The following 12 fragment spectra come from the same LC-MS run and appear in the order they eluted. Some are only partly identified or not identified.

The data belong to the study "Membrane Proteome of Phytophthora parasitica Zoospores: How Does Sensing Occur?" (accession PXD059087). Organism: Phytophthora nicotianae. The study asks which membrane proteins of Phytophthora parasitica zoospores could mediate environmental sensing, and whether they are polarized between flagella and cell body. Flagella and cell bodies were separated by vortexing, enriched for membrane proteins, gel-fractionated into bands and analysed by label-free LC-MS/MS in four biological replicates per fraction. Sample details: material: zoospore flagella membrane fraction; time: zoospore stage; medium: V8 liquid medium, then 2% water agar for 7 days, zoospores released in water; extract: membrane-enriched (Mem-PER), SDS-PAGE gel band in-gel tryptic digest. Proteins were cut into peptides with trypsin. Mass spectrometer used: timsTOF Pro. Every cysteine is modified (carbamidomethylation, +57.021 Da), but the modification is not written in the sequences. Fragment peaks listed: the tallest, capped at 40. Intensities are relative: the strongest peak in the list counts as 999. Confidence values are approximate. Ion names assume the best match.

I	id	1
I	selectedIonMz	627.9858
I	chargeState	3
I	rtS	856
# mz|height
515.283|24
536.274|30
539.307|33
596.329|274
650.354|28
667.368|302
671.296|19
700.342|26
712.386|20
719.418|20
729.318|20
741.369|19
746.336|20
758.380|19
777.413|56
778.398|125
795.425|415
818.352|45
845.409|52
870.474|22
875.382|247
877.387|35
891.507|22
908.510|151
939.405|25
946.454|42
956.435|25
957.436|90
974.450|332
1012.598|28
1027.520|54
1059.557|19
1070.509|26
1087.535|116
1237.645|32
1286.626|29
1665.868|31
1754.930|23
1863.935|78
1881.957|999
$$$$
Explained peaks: 539.307 y4; 596.329 y5 +G; 667.368 y6 +A; 795.425 y7 +Q; 908.510 y8 +I; 1665.868 y15; 818.352 b7; 875.382 b8 +G; 974.450 b9 +V; 1087.535 b10 +I; 1286.626 b12 +QA; 778.398 y7-NH3; 671.296 b6-H2O; 956.435 b9-H2O; 1070.509 b10-NH3; 845.409 b16-H2O 2+; 946.454 a9; 1881.957 prec
Best candidate: [Acetyl]-SSENKTEGVIQAGNLHR
Estimated probability: 99%
Modifications: acetylation on the N-terminus | Chemical formula: C77H128N26O29 | Precursor error: +0.8 ppm

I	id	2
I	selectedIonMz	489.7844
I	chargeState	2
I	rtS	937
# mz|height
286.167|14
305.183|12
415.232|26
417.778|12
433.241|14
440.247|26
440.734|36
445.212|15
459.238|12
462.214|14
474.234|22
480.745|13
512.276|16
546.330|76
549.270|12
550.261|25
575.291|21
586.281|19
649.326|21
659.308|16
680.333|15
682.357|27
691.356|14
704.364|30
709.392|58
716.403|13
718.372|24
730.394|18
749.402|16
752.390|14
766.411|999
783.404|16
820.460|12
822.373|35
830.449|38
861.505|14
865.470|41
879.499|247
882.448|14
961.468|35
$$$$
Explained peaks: 305.183 y3 +SAK; 709.392 y6 +YIQ; 766.411 y7 +G; 879.499 y8 +L; 440.247 y8 2+; 433.241 b4; 546.330 b5 +I; 415.232 b4-H2O
Best candidate: VLGYIQSAK
Estimated probability: 99%
Modifications: none | Chemical formula: C45H75N11O13 | Precursor error: -0.3 ppm

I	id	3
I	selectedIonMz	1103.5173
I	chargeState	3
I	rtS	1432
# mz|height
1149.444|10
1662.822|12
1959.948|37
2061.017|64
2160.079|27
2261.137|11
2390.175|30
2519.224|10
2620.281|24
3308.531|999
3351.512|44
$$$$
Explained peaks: 1662.822 y15; 1959.948 y18 +PAE; 2061.017 y19 +T; 2160.079 y20 +V; 2261.137 y21 +T; 2390.175 y22 +E; 2519.224 y23 +E; 2620.281 y24 +T; 1149.444 b10; 3308.531 prec
Best candidate: AEETEETEETVTPAEPEAETSAEPAKELYK
Estimated probability: 90%
Modifications: none | Chemical formula: C140H218N32O60 | Precursor error: +9.4 ppm

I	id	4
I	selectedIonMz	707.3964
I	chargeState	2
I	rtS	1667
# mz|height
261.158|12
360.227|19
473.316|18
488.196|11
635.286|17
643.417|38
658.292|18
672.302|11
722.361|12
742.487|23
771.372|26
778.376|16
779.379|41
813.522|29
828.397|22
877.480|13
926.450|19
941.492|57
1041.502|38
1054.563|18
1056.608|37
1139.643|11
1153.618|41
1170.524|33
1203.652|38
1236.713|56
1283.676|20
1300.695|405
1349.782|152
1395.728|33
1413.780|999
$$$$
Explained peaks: 261.158 y2 +NK; 360.227 y3 +V; 473.316 y4 +L; 643.417 y6 +GL; 742.487 y7 +V; 813.522 y8 +A; 1056.608 y10 +DQ; 1203.652 y11 +M[Oxidation]; 1300.695 y12 +P; 672.302 b6; 771.372 b7 +V; 828.397 b8 +G; 941.492 b9 +L; 1054.563 b10 +L; 1153.618 b11 +V; 1139.643 y11-CH4SO; 1283.676 y12-NH3; 877.480 b9-CH4SO; 1413.780 prec; 658.292 int(PM[Oxidation]DQAV)
Best candidate: IPM[Oxidation]DQAVGLLVNK
Estimated probability: 99%
Modifications: oxidation on M3 | Chemical formula: C62H108N16O19S | Precursor error: +6.0 ppm

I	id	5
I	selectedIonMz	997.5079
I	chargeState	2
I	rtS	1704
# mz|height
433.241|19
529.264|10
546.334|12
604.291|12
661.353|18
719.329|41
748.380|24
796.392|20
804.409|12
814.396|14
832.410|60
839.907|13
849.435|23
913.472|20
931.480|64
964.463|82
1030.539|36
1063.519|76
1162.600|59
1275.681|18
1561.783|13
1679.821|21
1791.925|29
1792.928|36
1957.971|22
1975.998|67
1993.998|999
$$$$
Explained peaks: 433.241 y4; 546.334 y5 +L; 661.353 y6 +D; 748.380 y7 +S; 849.435 y8 +T; 964.463 y9 +D; 1063.519 y10 +V; 1162.600 y11 +V; 1275.681 y12 +I; 796.392 y16 2+; 839.907 y17 2+ +S; 1791.925 y18 +L; 604.291 b7; 719.329 b8 +D; 832.410 b9 +I; 931.480 b10 +V; 1030.539 b11 +V; 1561.783 b16; 529.264 b6-H2O; 814.396 b9-H2O; 913.472 b10-H2O; 804.409 a9; 1993.998 prec; 1792.928 y18 isotope
Best candidate: TTLSGSGDIVVDTSDLSAQK
Estimated probability: 99%
Modifications: none | Chemical formula: C82H140N22O35 | Precursor error: +8.1 ppm

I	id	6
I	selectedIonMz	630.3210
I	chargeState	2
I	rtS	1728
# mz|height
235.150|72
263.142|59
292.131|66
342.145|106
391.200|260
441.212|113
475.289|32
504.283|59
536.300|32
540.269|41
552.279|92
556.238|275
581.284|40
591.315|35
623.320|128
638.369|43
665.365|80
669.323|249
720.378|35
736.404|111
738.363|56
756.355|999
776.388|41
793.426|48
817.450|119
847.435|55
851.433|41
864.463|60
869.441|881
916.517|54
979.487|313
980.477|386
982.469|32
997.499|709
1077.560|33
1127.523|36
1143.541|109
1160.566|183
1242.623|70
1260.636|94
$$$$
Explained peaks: 342.145 y3 +HAD; 441.212 y4 +V; 556.238 y5 +D; 669.323 y6 +L; 756.355 y7 +S; 869.441 y8 +L; 997.499 y9 +Q; 1160.566 y10 +Y; 263.142 b2 +VY; 391.200 b3 +Q; 504.283 b4 +L; 591.315 b5 +S; 851.433 y8-H2O; 979.487 y9-H2O; 980.477 y9-NH3; 1143.541 y10-NH3; 292.131 int(YQ)
Best candidate: VYQLSLDVHAD
Estimated probability: 99%
Modifications: none | Chemical formula: C56H86N14O19 | Precursor error: +6.4 ppm

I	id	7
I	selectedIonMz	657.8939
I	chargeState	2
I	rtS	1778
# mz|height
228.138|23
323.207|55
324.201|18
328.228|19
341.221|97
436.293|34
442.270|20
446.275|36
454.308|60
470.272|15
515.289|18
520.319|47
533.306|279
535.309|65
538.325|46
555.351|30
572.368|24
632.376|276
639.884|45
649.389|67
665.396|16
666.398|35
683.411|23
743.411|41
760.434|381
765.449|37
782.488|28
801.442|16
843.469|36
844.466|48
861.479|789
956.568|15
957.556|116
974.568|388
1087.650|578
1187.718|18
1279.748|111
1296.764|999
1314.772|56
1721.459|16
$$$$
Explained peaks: 446.275 y4; 533.306 y5 +S; 632.376 y6 +V; 760.434 y7 +Q; 861.479 y8 +T; 974.568 y9 +L; 1087.650 y10 +L; 228.138 b2 +QV; 341.221 b3 +L; 454.308 b4 +L; 555.351 b5 +T; 683.411 b6 +Q; 782.488 b7 +V; 515.289 y5-H2O; 743.411 y7-NH3; 843.469 y8-H2O; 844.466 y8-NH3; 956.568 y9-H2O; 957.556 y9-NH3; 323.207 b3-H2O; 436.293 b4-H2O; 538.325 b5-NH3; 665.396 b6-H2O; 765.449 b7-NH3; 649.389 prec-NH3 2+; 1314.772 prec; 442.270 int(LTQV)
Best candidate: QVLLTQVSSLAR
Estimated probability: 99%
Modifications: none | Chemical formula: C57H103N17O18 | Precursor error: +5.0 ppm

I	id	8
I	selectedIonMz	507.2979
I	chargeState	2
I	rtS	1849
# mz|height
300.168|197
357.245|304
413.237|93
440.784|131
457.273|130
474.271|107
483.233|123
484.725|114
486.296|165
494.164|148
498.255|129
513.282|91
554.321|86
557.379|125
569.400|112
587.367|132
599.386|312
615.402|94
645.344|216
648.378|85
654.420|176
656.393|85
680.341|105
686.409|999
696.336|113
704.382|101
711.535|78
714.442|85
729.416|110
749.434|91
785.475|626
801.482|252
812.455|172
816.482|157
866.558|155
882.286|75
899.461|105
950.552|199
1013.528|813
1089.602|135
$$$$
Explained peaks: 357.245 y3 +PIK; 486.296 y4 +E; 599.386 y5 +L; 686.409 y6 +S; 785.475 y7 +V; 440.784 y8-H2O 2+
Best candidate: DLVSLEPIK
Estimated probability: 99%
Modifications: none | Chemical formula: C46H80N10O15 | Precursor error: +0.8 ppm

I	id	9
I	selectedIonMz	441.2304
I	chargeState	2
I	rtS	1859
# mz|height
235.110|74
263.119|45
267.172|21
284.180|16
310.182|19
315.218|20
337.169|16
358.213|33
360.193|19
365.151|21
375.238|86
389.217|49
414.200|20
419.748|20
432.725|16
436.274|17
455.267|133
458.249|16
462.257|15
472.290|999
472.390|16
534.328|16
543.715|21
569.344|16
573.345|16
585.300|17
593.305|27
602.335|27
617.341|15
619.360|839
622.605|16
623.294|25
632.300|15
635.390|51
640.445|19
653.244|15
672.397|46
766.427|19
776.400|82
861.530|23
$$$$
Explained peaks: 375.238 y3 +LSR; 472.290 y4 +P; 619.360 y5 +F; 310.182 y5 2+; 766.427 y6 +F; 358.213 y3-NH3; 455.267 y4-NH3; 602.335 y5-NH3; 235.110 a2
Best candidate: DFFPLSR
Estimated probability: 98%
Modifications: none | Chemical formula: C42H60N10O11 | Precursor error: +2.2 ppm

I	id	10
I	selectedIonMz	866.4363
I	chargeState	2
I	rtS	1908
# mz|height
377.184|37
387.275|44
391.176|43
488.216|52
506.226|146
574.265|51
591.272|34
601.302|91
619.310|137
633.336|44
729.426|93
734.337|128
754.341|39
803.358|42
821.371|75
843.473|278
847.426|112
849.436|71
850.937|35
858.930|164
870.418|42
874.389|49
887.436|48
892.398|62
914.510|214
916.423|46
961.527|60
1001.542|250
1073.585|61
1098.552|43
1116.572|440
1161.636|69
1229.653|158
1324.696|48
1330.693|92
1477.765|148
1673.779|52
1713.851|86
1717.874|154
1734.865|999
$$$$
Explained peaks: 847.426 y7; 1073.585 y9 +LL; 754.341 b7-H2O
Best candidate: SGTYYSLLTNQLSER
Estimated probability: 60%

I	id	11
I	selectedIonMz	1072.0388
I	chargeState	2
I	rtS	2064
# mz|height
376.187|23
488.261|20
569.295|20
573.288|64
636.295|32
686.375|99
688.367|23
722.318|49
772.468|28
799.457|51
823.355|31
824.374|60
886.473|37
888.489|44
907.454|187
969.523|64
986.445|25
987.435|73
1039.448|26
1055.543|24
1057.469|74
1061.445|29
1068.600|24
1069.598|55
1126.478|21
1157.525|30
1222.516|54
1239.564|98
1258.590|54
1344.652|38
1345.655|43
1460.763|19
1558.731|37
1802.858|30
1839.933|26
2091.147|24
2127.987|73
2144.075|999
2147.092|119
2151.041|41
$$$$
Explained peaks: 376.187 y4; 722.318 y7 +SMQ; 823.355 y8 +T; 1057.469 y10 +AY; 686.375 b7; 799.457 b8 +L; 1039.448 y10-H2O; 1239.564 y12-H2O; 569.295 b6-H2O; 969.523 b10-H2O; 1068.600 b11-H2O
Best candidate: LIDSSAVLSTVAYTSMQDGGK
Estimated probability: 90%
Modifications: none | Chemical formula: C91H151N23O34S | Precursor error: +5.4 ppm

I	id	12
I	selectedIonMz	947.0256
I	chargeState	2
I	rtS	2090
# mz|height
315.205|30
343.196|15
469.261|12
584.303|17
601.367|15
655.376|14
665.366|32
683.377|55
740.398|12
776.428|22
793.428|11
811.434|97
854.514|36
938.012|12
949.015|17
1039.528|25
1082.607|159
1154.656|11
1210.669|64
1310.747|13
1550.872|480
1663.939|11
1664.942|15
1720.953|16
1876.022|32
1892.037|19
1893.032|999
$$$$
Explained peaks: 601.367 y5; 854.514 y8 +PGV; 1082.607 y10 +PM; 1210.669 y12 +GA; 655.376 y13 2+ +V; 1663.939 y17; 1720.953 y18 +G; 343.196 b4; 584.303 b7 +PGS; 683.377 b8 +V; 740.398 b9 +G; 811.434 b10 +A; 1039.528 b12 +PM; 665.366 b8-H2O; 793.428 b10-H2O; 315.205 a4; 938.012 prec-H2O 2+; 1893.032 prec; 1664.942 y17 isotope
Best candidate: ATGLPGSVGAPMPGVVLDVR
Estimated probability: 90%
Modifications: none | Chemical formula: C83H141N23O25S | Precursor error: +9.3 ppm